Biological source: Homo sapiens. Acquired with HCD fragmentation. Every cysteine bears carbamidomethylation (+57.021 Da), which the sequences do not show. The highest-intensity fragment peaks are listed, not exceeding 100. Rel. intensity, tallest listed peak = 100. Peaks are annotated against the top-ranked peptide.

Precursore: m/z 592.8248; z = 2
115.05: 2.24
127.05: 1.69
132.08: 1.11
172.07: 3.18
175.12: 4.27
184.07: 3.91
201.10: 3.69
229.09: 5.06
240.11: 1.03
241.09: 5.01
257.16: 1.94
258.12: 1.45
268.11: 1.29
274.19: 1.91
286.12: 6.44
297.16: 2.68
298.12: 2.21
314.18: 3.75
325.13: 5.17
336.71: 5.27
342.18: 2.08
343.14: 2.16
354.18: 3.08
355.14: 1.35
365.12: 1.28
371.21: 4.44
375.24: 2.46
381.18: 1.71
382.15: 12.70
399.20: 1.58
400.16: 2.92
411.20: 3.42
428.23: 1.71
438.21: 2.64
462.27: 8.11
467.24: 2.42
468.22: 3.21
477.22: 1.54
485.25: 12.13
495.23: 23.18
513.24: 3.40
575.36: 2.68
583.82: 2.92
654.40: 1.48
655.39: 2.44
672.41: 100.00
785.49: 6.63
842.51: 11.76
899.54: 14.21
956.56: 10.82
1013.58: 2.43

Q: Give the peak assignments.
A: y1 +R (175.12), y2 +V (274.19), y3 +T (375.24), y4 +S (462.27), y5 +I (575.36), y6 +P (672.41), y7 +L (785.49), y8 +G (842.51), y9 +G (899.54), y10 +G (956.56), y11 +G (1013.58), b2 +GG (115.05), b3 +G (172.07), b4 +G (229.09), b5 +G (286.12), b6 +G (343.14), b7 +G (400.16), b8 +L (513.24), y2-NH3 (257.16), y6-H2O (654.40), y6-NH3 (655.39), b5-H2O (268.11), b6-H2O (325.13), b7-H2O (382.15), b8-H2O (495.23), a4 (201.10), a5 (258.12), a8 (485.25), prec-H2O^2+ (583.82)

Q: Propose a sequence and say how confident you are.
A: GGGGGGGLPISTVR
Estimated probability: 99%

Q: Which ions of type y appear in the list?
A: y1, y2, y3, y4, y5, y6, y7, y8, y9, y10 and y11.

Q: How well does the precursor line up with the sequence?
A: The error is +3.5 ppm relative to the theoretical m/z of 592.8227.

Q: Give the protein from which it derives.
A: Cyclin-dependent kinase 4 (CDK4, P11802), residues 42 to 55.